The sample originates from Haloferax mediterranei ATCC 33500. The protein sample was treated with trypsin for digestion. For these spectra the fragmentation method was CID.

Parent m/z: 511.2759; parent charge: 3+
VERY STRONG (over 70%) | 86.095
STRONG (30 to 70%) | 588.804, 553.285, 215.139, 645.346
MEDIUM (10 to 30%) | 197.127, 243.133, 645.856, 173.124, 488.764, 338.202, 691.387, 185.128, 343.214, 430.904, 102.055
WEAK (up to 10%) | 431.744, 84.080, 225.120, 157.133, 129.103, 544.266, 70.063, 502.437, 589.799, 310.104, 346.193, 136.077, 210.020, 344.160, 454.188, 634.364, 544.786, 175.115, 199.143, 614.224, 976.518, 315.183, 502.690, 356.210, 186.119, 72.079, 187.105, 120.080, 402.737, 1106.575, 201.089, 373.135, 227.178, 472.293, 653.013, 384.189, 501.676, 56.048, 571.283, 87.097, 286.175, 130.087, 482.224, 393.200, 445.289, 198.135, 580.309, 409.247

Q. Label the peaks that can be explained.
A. 70.063 = immonium P; 84.080 = immonium K-NH3; 86.095 = immonium L/I; 87.097 = immonium L/I isotope; 102.055 = a1; 136.077 = immonium Y; 157.133 = LA-CO internal; 185.128 = LA internal; 215.139 = a2; 225.120 = b2-H2O; 243.133 = b2; 338.202 = b3-H2O; 346.193 = y6 2+; 373.135 = AEDG internal; 402.737 = y7 2+; 409.247 = b4-H2O; 488.764 = y9 2+; 553.285 = y10 2+; 588.804 = y11 2+; 634.364 = y5; 645.346 = y12 2+; 691.387 = y6; 976.518 = y9

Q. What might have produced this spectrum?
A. EILAEDGIGYKPAR
Certainty: confident
Close rivals: -

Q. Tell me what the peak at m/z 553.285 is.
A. The ion observed at m/z 553.285 is y10 2+. It represents the last 10 residues (EDGIGYKPAR), charge 2+.